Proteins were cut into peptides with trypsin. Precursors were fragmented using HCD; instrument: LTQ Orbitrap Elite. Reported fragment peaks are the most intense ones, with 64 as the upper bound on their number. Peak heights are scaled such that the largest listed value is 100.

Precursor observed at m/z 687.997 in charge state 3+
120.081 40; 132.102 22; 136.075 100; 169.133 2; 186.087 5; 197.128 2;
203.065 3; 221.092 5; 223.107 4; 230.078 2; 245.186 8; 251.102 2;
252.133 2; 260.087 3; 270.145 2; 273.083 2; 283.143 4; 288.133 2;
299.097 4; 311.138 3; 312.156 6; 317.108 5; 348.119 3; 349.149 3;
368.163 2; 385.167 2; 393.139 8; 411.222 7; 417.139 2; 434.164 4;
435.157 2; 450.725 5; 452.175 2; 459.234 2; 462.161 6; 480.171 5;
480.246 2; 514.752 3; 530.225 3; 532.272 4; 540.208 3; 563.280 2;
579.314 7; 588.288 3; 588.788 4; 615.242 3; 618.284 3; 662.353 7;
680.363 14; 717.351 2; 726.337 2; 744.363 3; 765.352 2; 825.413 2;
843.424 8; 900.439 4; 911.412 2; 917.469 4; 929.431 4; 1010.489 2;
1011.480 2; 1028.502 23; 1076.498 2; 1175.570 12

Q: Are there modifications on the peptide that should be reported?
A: No.

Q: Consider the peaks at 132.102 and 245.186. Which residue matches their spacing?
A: Subtraction gives 113.084, which matches the residue mass of leucine or isoleucine (L/I) (113.084).

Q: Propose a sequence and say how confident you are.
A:
- VPVDPATYGQFYGGDSYII (0.98)

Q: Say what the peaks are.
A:
120.081,immonium F
132.102,y1
136.075,immonium Y
169.133,a2
186.087,internal GQ
197.128,b2
203.065,internal DS
221.092,internal YG
223.107,internal SY-CO
230.078,internal GGD
245.186,y2
251.102,internal SY
252.133,internal PAT-H2O
260.087,internal GDS
270.145,internal PAT
283.143,internal FY-CO
311.138,internal FY
312.156,internal PVD
317.108,internal GGDS
349.149,internal YGQ
368.163,internal FYG
393.139,internal YGGD
411.222,b4
480.246,internal PVDPA
579.314,b6
618.284,internal PATYGQ
662.353,b7-H2O
680.363,b7
825.413,b8-H2O
843.424,b8
900.439,b9
1010.489,b10-H2O
1011.480,b10-NH3
1028.502,b10
1175.570,b11

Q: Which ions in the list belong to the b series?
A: b2, b4, b6, b7, b8, b9, b10 and b11.

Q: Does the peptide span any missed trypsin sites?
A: Missed cleavages: none.

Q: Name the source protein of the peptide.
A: Gelsolin (GSN, P06396), residues 458 to 476; it is shared, with other genes numbering 1.

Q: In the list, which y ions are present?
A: y1 and y2.